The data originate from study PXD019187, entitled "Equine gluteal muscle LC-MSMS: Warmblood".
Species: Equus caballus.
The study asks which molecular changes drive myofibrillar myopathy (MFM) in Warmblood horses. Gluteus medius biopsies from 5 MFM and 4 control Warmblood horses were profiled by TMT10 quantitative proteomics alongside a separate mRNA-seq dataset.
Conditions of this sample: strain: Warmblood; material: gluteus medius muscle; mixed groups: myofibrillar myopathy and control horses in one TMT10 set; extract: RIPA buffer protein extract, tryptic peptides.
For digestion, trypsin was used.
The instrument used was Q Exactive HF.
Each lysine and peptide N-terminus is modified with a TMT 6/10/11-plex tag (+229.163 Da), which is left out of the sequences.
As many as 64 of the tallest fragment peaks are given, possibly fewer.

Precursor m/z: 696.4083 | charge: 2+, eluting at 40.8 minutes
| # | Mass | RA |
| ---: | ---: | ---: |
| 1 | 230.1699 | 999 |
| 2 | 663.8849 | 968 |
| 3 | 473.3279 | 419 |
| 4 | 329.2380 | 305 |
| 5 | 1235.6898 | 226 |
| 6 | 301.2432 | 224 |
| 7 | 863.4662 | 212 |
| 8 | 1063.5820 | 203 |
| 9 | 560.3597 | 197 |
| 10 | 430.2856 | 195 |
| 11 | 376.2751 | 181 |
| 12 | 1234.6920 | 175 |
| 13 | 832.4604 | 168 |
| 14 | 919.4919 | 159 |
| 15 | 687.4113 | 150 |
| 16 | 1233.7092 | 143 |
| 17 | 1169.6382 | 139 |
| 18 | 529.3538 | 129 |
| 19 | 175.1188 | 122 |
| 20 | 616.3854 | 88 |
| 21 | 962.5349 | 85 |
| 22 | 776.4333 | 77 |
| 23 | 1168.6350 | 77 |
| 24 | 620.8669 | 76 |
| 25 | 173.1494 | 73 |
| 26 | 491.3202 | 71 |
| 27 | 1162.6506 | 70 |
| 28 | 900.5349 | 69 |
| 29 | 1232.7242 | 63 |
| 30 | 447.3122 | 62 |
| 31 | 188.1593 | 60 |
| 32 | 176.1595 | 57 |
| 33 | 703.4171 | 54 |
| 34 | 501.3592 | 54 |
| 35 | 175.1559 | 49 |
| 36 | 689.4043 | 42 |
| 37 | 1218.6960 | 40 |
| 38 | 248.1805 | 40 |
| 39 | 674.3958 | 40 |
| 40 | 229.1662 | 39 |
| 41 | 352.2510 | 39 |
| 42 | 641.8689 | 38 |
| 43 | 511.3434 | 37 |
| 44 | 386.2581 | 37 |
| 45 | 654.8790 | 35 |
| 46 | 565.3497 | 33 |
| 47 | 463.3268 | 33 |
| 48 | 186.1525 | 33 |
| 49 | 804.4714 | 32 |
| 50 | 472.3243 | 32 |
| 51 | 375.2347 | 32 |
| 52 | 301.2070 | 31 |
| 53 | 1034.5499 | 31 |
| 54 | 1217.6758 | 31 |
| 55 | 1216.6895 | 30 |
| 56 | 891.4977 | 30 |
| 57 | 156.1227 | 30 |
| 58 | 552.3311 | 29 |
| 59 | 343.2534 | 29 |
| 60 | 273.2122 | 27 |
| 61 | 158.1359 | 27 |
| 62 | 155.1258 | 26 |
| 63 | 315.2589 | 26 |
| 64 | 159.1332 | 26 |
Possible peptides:
1) VTVTSDSPK [0.80]
2) VTVSTDSPK [0.15]
Matched peaks under the best match: tag ion = 230.1699 | a1 = 301.2432 | b1 = 329.2380 | y1 = 376.2751 | b2 = 430.2856 | y2 = 473.3279 | a3 = 501.3592 | b3-H2O = 511.3434 | b3 = 529.3538 | y3 = 560.3597 | prec-H2O++ = 687.4113 | b6 = 832.4604 | y6 = 863.4662 | a7 = 891.4977 | b7 = 919.4919 | y7 = 962.5349 | y8 = 1063.5820